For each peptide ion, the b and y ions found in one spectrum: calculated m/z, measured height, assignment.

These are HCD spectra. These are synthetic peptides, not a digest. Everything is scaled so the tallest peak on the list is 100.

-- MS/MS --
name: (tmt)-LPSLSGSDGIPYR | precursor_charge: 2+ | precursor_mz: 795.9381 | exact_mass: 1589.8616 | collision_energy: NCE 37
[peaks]
1416.757|3 (b12)
1248.622|86 (y12)
1156.641|7 (b10)
1151.569|9 (y11)
1064.537|6 (y10)
1043.557|15 (b9)
986.536|15 (b8)
951.453|12 (y9)
871.509|2 (b7)
864.421|7 (y8)
807.400|2 (y7)
784.477|2 (b6)
727.455|4 (b5)
720.367|2 (y6)
640.423|7 (b4)
624.815|1 (y12++)
605.341|100 (y5)
548.319|3 (y4)
527.339|7 (b3)
440.307|2 (b2)
435.235|22 (y3)
343.254|75 (b1)
338.182|1 (y2)
175.119|21 (y1)

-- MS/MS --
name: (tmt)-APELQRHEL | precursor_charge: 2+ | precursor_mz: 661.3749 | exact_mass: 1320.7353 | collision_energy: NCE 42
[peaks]
1021.543|44 (y8)
924.490|6 (y7)
795.447|19 (y6)
768.445|20 (b5)
682.363|11 (y5)
640.387|33 (b4)
595.828|5 (b8++)
554.305|8 (y4)
531.306|7 (b7++)
527.303|54 (b3)
511.275|4 (y8++)
462.777|27 (b6++)
398.260|7 (b2)
398.203|31 (y3)
301.207|100 (b1)
261.145|1 (y2)
132.102|2 (y1)

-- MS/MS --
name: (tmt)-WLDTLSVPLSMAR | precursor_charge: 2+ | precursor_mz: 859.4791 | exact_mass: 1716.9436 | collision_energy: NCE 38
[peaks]
1302.709|17 (y12)
1189.625|14 (y11)
1074.598|47 (y10)
1044.593|12 (b7)
973.550|10 (y9)
945.524|27 (b6)
860.466|100 (y8)
858.492|15 (b5)
773.434|7 (y7)
745.408|17 (b4)
674.365|32 (y6)
644.361|64 (b3)
529.334|20 (b2)
416.250|60 (b1)
377.197|14 (y3)
246.156|5 (y2)
175.119|43 (y1)

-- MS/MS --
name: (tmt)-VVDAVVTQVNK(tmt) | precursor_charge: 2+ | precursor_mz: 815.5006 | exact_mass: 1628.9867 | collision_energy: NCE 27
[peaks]
1301.763|25 (y10)
1254.725|7 (b10)
1202.694|21 (y9)
1140.683|18 (b9)
1087.667|59 (y8)
1041.614|13 (b8)
1016.630|16 (y7)
917.562|40 (y6)
913.556|13 (b7)
818.493|58 (y5)
812.508|54 (b6)
717.446|19 (y4)
713.440|59 (b5)
614.371|35 (b4)
589.387|25 (y3)
544.337|12 (y8++)
543.334|100 (b3)
490.319|39 (y2)
428.307|33 (b2)
376.276|29 (y1)
329.239|58 (b1)

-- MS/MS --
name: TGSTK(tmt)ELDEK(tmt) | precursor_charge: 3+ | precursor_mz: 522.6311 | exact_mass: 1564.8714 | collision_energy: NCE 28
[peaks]
862.472|14 (y5)
833.457|4 (b6)
733.429|30 (y4)
732.919|5 (y9++)
704.414|17 (b5)
660.892|15 (y7++)
620.345|100 (y3)
610.369|18 (y6++)
595.809|2 (b9++)
531.287|16 (b8++)
505.318|37 (y2)
473.774|22 (b7++)
417.232|20 (b6++)
376.276|26 (y1)
367.218|5 (y4++)
352.711|5 (b5++)
246.108|6 (b3)
159.076|11 (b2)